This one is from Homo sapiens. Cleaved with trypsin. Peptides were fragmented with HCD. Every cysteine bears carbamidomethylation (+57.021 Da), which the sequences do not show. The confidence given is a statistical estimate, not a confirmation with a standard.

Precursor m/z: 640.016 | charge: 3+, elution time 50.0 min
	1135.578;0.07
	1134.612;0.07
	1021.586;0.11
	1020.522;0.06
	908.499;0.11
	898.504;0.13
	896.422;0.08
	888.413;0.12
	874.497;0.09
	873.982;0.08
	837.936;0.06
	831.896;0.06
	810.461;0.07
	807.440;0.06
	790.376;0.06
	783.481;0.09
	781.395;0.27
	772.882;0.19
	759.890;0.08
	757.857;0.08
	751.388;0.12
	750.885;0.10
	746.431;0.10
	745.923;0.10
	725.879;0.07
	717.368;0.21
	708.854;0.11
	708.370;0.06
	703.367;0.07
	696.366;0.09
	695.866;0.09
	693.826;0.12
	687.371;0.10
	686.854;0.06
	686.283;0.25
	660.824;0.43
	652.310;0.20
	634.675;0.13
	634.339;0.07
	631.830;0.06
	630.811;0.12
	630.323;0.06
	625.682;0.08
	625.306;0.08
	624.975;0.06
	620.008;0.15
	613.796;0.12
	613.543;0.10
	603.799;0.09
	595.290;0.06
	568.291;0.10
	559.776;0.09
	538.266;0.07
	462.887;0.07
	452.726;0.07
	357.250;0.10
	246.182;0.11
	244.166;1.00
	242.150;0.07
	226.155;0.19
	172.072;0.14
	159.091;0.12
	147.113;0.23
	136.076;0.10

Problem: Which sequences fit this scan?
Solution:
* (+43.01)-QQQHRLSVDANLQIPK: high

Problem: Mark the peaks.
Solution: 244.166 y2, 660.824 b11^2+, 781.395 b13^2+, 147.113 y1, 717.368 b12^2+, 652.310 b11-NH3^2+, 226.155 y2-H2O, 772.882 b13-NH3^2+, 172.072 b1, 898.504 y8, 634.675 p-NH3^3+ iso1, 708.854 b12-NH3^2+, 568.291 b9^2+, 357.250 y3, 745.923 y13^2+, 603.799 b10^2+, 559.776 b9-NH3^2+, 783.481 y7, 873.982 y15^2+, 634.339 p-NH3^3+, 242.150 internal-LQ, 1135.578 b9, 452.726 b7-NH3^2+, 837.936 b14^2+, 708.370 b12-H2O^2+, 1020.522 b8, 595.290 b10-NH3^2+

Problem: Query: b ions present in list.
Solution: b1, b8, b9, b10, b11, b12, b13 and b14.

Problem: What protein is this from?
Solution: Pre-mRNA cleavage complex 2 protein Pcf11 (PCF11, O94913), residues 639 to 654.

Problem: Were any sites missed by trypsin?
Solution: 1, C-terminal to R5.